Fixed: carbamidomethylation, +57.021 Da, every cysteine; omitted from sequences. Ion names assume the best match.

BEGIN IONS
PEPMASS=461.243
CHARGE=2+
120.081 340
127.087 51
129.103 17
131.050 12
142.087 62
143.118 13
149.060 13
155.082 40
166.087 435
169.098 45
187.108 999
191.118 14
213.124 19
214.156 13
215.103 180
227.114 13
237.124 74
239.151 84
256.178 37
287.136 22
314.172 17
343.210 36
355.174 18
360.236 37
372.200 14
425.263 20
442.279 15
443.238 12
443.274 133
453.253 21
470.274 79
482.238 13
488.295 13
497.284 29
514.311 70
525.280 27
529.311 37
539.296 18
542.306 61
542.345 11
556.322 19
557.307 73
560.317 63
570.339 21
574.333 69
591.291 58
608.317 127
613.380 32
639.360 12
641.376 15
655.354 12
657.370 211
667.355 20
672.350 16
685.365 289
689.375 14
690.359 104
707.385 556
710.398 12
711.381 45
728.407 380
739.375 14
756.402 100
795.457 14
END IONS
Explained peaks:
* 166.09 = y1 +F
* 237.12 = y2 +A
* 608.32 = y5 +RSQ
* 707.39 = y6 +V
* 215.10 = b2 +DV
* 314.17 = b3 +V
* 470.27 = b4 +R
* 557.31 = b5 +S
* 685.37 = b6 +Q
* 756.40 = b7 +A
* 591.29 = y5-NH3
* 689.38 = y6-H2O
* 690.36 = y6-NH3
* 539.30 = b5-H2O
* 667.36 = b6-H2O
* 739.38 = b7-NH3
* 187.11 = a2
* 442.28 = a4
* 529.31 = a5
* 657.37 = a6
* 728.41 = a7
* 256.18 = int VR
* 287.14 = int SQA
* 343.21 = int VRS
* 372.20 = int RSQ
* 443.24 = int RSQA
* 120.08 = imm. F
Candidates:
  DVVRSQAF (confident)
PTMs: none
Formula: C40H64N12O13
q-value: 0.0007
Protein: Malate dehydrogenase, mitochondrial (mdh-2, O02640)
Residues: 177-184
Taxon: Caenorhabditis elegans
Neutral mass: 920.471 Da
Stretches of unproven order: D1-V2

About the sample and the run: The sample was obtained from Caenorhabditis elegans. The sample: strain: syp-4::ha(ie29); gfp::cosa-1(meIs8); genotype: HA-tagged SYP-4, GFP-tagged COSA-1; material: meiotic nuclei from germline; time: young adult (48 hours after L1); medium: peptone-enriched nematode growth medium with E. coli OP50; treatment: bait: anti-HA antibody (SYP-4::HA); extract: anti-HA immunoprecipitation, in-gel digestion. Digestion: chymotrypsin.